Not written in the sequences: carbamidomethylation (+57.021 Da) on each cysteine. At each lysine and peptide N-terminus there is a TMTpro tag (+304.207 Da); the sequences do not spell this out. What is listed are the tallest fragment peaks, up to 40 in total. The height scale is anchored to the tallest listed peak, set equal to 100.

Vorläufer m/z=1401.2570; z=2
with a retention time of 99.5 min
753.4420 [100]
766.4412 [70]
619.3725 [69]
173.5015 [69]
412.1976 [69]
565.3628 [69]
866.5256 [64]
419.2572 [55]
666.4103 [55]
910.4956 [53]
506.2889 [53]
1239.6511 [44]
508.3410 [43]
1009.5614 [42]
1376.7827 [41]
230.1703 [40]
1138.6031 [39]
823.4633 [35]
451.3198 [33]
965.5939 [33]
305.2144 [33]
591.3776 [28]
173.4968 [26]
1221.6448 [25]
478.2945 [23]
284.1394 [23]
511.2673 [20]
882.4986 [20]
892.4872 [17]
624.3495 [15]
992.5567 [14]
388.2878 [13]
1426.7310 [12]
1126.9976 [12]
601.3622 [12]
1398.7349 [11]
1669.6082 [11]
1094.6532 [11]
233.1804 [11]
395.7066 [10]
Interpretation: NSLFGSVETWPWQVLSTGGK (prob. 99%)
Mods: only the fixed ones
Elemental formula: C117[13C]14H199N27[15N]4O36
Precursor error: -1.8 ppm
Bond coverage: 17 of 19
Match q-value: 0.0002
Protein match: Heme-binding protein 1 (Hebp1, A0A9K3Y6Z3)
Species: Rattus norvegicus
Precursor neutral mass: 2800.499 Da
Residues whose order the peaks leave open: P11-Q13
Ion assignments:
284.1394	internal WP
305.2144	whole tag
412.1976	internal PWQ
419.2572	b1
451.3198	y1
478.2945	a2
506.2889	b2
508.3410	y2
511.2673	internal PWQV
565.3628	y3
591.3776	a3
601.3622	b3-H2O
619.3725	b3
624.3495	internal PWQVL
666.4103	y4
753.4420	y5
766.4412	b4
823.4633	b5
866.5256	y6
882.4986	a6
892.4872	b6-H2O
910.4956	b6
965.5939	y7
1009.5614	b7
1138.6031	b8
1221.6448	b9-H2O
1239.6511	b9
1376.7827	y10

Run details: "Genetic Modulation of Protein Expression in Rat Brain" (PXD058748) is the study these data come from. The origin of the sample is Rattus norvegicus. Sample conditions: material: whole brain. Protease for the digest: trypsin. The peptide ions were fragmented by HCD; the mass spectrometer was Orbitrap Fusion.